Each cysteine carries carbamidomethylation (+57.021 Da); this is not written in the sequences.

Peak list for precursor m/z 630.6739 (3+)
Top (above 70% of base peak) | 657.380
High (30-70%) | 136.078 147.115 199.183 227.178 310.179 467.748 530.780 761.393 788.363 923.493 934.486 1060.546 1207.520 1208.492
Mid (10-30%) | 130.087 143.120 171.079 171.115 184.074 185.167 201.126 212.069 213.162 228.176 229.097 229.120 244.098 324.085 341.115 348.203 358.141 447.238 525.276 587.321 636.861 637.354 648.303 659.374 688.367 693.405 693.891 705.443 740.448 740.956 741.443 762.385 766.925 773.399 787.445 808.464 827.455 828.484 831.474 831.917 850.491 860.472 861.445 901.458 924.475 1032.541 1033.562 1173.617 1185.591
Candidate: NNEFIVIHN[Deamidated]GIITNYK
Posterior probability: 99%
Other possibilities: none close
Elemental formula: C86H132N22O26
Theoretical neutral mass: 1888.9683 Da
Precursor mass error: +16.7 ppm
Matched intensity: 32%
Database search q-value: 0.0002
Protein: Glutamine--fructose-6-phosphate aminotransferase [isomerizing] 1 (GFPT1, Q06210)
Protein positions: 115-130
Organism: Homo sapiens
Fragment assignments: 147.115 [y1], 310.179 [y2], 525.276 [y4], 808.464 [y7], 923.493 [y8], 1060.546 [y9], 530.780 [y9²⁺], 1173.617 [y10], 587.321 [y10²⁺], 636.861 [y11²⁺], 693.405 [y12²⁺], 766.925 [y13²⁺], 831.474 [y14²⁺], 229.097 [b2], 358.141 [b3], 130.087 [y1-NH3], 212.069 [b2-NH3], 341.115 [b3-NH3], 136.078 [immonium Y]

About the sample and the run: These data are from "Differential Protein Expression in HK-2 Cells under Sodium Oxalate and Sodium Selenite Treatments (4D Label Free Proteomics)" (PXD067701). Sample: Homo sapiens. Sample conditions: strain: HK-2; material: cells. Proteins were subjected to digestion with trypsin. The peptide ions were fragmented by HCD; the mass spectrometer was Q Exactive.